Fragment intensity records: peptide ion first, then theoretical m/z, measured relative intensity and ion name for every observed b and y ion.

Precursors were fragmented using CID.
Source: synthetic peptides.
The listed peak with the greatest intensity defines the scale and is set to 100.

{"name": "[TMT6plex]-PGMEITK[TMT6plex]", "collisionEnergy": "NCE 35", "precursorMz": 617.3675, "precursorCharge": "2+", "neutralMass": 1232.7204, "masses": [360.229, 376.276, 384.244, 477.323, 515.285, 590.407, 644.328, 719.450, 757.412, 850.491, 858.459, 907.512], "heights": [5, 67, 31, 64, 100, 88, 98, 62, 48, 26, 40, 31], "label": ["y4^2", "y1", "b2", "y2", "b3", "y3", "b4", "y4", "b5", "y5", "b6", "y6"]}

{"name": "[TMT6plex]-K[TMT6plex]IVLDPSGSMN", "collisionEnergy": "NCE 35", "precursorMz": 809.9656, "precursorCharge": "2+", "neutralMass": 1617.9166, "masses": [351.133, 514.349, 562.876, 587.428, 592.240, 606.392, 634.903, 678.419, 700.512, 707.266, 743.939, 799.581, 912.665, 1027.692, 1211.776, 1355.830], "heights": [3, 100, 2, 5, 28, 4, 6, 29, 21, 5, 27, 5, 11, 72, 1, 1], "label": ["y3", "b5^2", "b6^2", "b1", "y6", "b7^2", "b8^2", "b9^2", "b2", "y7", "b10^2", "b3", "b4", "b5", "b7", "b9"]}

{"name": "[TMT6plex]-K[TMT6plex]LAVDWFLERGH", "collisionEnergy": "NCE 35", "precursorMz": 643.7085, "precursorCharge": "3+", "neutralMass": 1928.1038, "masses": [213.098, 294.218, 350.760, 369.199, 386.278, 435.812, 493.326, 498.242, 530.254, 579.788, 586.366, 587.428, 611.326, 615.307, 659.900, 716.442, 758.394, 771.549, 780.963, 859.014, 870.618, 887.524, 944.474, 985.645, 1059.501, 1158.569], "heights": [3, 9, 15, 3, 32, 12, 100, 6, 3, 3, 26, 15, 15, 6, 29, 15, 12, 3, 18, 6, 3, 41, 38, 6, 9, 6], "label": ["y2", "b1^2", "b2^2", "y3", "b3^2", "b4^2", "b5^2", "y4", "y8^2", "y9^2", "b6^2", "b1", "y5", "y10^2", "b7^2", "b8^2", "y6", "b3", "b9^2", "b10^2", "b4", "b11^2", "y7", "b5", "y8", "y9"]}

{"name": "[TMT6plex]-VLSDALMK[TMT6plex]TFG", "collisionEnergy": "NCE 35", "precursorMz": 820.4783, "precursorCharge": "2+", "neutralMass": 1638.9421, "masses": [329.239, 442.323, 498.791, 529.355, 599.821, 644.382, 656.363, 658.904, 681.413, 709.428, 715.419, 782.962, 828.503, 925.538, 959.543, 996.575, 1111.602, 1198.634, 1311.718, 1316.801], "heights": [24, 22, 2, 13, 4, 100, 7, 84, 27, 78, 33, 78, 15, 18, 20, 78, 22, 31, 40, 2], "label": ["b1", "b2", "y7^2", "b3", "y9^2", "b4", "y10^2", "b8^2", "y4", "b9^2", "b5", "b10^2", "b6", "y6", "b7", "y7", "y8", "y9", "y10", "b8"]}

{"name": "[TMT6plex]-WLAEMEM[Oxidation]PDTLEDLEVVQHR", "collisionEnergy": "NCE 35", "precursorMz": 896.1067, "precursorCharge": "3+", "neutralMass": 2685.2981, "masses": [312.178, 416.250, 440.236, 440.754, 498.267, 529.334, 539.305, 562.788, 600.371, 619.330, 638.373, 669.854, 729.413, 767.416, 775.894, 849.412, 860.454, 880.500, 913.933, 979.453, 989.496, 995.527, 1043.975, 1079.493, 1124.569, 1136.035, 1136.532, 1237.654, 1256.600, 1338.701, 1348.611, 1449.659, 1550.781, 1562.743, 1806.813], "heights": [6, 3, 19, 8, 3, 6, 31, 6, 11, 6, 31, 11, 28, 31, 28, 8, 31, 19, 6, 6, 36, 19, 3, 3, 31, 3, 100, 11, 14, 6, 8, 6, 11, 8, 3], "label": ["y2", "b1", "y3", "y7^2", "y8^2", "b2", "y4", "y9^2", "b3", "y10^2", "y5", "y11^2", "b4", "y6", "y13^2", "y14^2", "b5", "y7", "y15^2", "y16^2", "b6", "y8", "y17^2", "y18^2", "y9", "y19^2", "b7", "y10", "b19^2", "y11", "b9", "b10", "y13", "b11", "b13"]}

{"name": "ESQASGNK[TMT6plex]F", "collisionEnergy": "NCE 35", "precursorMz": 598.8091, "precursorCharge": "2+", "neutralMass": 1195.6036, "masses": [217.082, 345.140, 391.224, 416.178, 426.742, 490.772, 503.210, 516.270, 523.344, 534.288, 560.231, 637.387, 674.274, 694.409, 781.441, 852.478, 980.536], "heights": [3, 9, 2, 16, 5, 41, 17, 100, 19, 3, 13, 11, 4, 28, 35, 20, 2], "label": ["b2", "b3", "y5^2", "b4", "y6^2", "y7^2", "b5", "b8^2", "y2", "y8^2", "b6", "y3", "b7", "y4", "y5", "y6", "y7"]}

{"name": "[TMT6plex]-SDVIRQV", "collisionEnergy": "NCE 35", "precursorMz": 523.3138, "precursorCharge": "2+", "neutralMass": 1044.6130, "masses": [246.145, 317.202, 400.745, 402.246, 432.229, 464.774, 531.298, 614.398, 644.382, 729.425, 800.483], "heights": [11, 5, 78, 4, 100, 56, 28, 83, 41, 8, 7], "label": ["y2", "b1", "b5^2", "y3", "b2", "b6^2", "b3", "y5", "b4", "y6", "b5"]}

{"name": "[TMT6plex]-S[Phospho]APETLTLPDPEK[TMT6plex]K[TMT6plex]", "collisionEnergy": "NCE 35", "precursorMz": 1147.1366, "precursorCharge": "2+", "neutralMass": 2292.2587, "masses": [376.276, 397.169, 694.301, 733.534, 795.349, 862.576, 908.433, 913.537, 949.056, 959.629, 1074.656, 1122.565, 1171.709, 1284.793, 1334.644, 1385.840, 1498.925, 1599.972, 1826.068, 1897.105, 1917.997], "heights": [2, 1, 1, 6, 6, 1, 2, 3, 7, 100, 2, 5, 25, 6, 30, 5, 3, 2, 4, 2, 1], "label": ["y1", "b1", "b4", "y2", "b5", "y3", "b6", "y12^2", "y13^2", "y4", "y5", "b8", "y6", "y7", "b10", "y8", "y9", "y10", "y12", "y13", "b13"]}

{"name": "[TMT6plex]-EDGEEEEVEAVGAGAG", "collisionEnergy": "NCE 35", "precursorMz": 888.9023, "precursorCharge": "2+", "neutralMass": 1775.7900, "masses": [332.156, 359.213, 431.225, 474.240, 502.262, 531.261, 631.305, 660.304, 730.373, 789.346, 859.416, 1047.432, 1146.500, 1246.543, 1275.543, 1303.565, 1346.580, 1445.648], "heights": [26, 11, 5, 42, 16, 26, 21, 21, 16, 21, 16, 16, 32, 11, 16, 26, 21, 100], "label": ["y5", "b1", "y6", "b2", "y7", "b3", "y8", "b4", "y9", "b5", "y10", "b7", "b8", "y13", "b9", "y14", "b10", "b11"]}

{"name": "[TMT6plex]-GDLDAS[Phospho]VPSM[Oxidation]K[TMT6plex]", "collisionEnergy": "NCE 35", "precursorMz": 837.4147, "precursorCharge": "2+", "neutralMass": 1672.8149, "masses": [287.192, 376.276, 402.219, 403.736, 487.235, 515.303, 523.311, 610.343, 630.330, 694.323, 701.367, 707.396, 806.464, 868.365, 967.434, 973.463, 1044.500, 1159.527, 1272.611, 1298.554], "heights": [1, 22, 18, 2, 3, 4, 3, 3, 84, 2, 17, 100, 75, 7, 3, 5, 18, 3, 8, 5], "label": ["b1", "y1", "b2", "y5^2", "y6^2", "b3", "y2", "y3", "b4", "y10^2", "b5", "y4", "y5", "b6", "b7", "y6", "y7", "y8", "y9", "b10"]}